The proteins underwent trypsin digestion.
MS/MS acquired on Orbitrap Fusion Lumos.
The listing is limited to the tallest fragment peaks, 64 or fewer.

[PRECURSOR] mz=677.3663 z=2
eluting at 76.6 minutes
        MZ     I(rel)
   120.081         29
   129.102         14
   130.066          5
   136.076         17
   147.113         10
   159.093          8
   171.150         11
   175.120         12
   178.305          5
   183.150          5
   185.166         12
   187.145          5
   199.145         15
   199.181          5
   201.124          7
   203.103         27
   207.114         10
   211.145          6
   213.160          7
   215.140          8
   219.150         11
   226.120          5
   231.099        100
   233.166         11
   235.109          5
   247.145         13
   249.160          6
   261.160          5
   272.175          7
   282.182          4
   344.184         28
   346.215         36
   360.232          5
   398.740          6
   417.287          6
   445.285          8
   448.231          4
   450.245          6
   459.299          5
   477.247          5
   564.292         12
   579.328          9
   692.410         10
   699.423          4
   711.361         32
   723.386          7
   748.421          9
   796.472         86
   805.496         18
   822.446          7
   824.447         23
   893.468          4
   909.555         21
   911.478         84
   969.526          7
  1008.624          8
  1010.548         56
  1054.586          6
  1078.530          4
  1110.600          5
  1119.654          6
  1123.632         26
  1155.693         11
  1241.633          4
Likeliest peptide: TEIVSLFNAFGR, probability 99%
Mods: none
Elemental formula: C62H96N16O18
Theoretical neutral mass: 1352.7089 Da
Explained intensity: 51%
Precursor neutral mass: 1352.718 Da
Ions assigned:
ion	m/z
imm F	120.081
y1	175.120
IV-CO internal	185.166
SL internal	201.124
a2	203.103
IV internal	213.160
b2	231.099
LF-CO internal	233.166
LF internal	261.160
b3	344.184
y4	450.245
y5	564.292
y6	711.361
y7	824.447
y8-H2O	893.468
y8	911.478
y9	1010.548
y10	1123.632